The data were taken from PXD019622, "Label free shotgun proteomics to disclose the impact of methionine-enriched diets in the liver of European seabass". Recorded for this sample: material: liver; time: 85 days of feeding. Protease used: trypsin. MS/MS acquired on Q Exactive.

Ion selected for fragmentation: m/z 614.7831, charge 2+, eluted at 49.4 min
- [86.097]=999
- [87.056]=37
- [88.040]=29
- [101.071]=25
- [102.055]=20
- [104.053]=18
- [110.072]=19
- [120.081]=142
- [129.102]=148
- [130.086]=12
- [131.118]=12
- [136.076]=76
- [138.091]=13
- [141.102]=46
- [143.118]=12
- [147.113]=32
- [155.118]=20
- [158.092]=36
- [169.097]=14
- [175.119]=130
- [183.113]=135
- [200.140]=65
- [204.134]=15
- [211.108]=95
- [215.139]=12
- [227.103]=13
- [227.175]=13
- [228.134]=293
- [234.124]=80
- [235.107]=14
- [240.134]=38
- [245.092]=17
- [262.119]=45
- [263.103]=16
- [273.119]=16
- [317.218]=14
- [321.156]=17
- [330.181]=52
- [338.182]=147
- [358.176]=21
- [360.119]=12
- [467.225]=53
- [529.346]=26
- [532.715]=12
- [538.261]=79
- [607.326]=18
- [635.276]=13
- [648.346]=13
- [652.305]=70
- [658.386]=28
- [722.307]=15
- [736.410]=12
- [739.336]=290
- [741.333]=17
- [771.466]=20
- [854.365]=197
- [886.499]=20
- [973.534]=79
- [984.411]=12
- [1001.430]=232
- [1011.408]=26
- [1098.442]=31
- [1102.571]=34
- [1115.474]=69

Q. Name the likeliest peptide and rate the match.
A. INFDSNAEYR (confidence 99%)

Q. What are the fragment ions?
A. 86.10 (immonium L/I), 87.06 (immonium N), 88.04 (immonium D), 102.06 (immonium E), 120.08 (immonium F), 136.08 (immonium Y), 158.09 (y(1)-NH3), 175.12 (y(1)), 200.14 (a(2)), 211.11 (b(2)-NH3), 228.13 (b(2)), 234.12 (int(NF-CO)), 235.11 (int(FD-CO)), 262.12 (int(NF)), 263.10 (int(FD)), 273.12 (int(SNA)), 321.16 (y(2)-NH3), 338.18 (y(2)), 358.18 (b(3)-NH3), 467.23 (y(3)), 538.26 (y(4)), 635.28 (y(5)-NH3), 652.31 (y(5)), 722.31 (y(6)-NH3), 739.34 (y(6)), 854.37 (y(7)), 984.41 (y(8)-NH3), 1001.43 (y(8)), 1098.44 (y(9)-NH3), 1115.47 (y(9))

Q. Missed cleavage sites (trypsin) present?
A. None present.

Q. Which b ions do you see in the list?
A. b2.

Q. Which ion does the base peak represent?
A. The annotation at m/z 86.097 is immonium L/I, which stands for the immonium ion of leucine or isoleucine.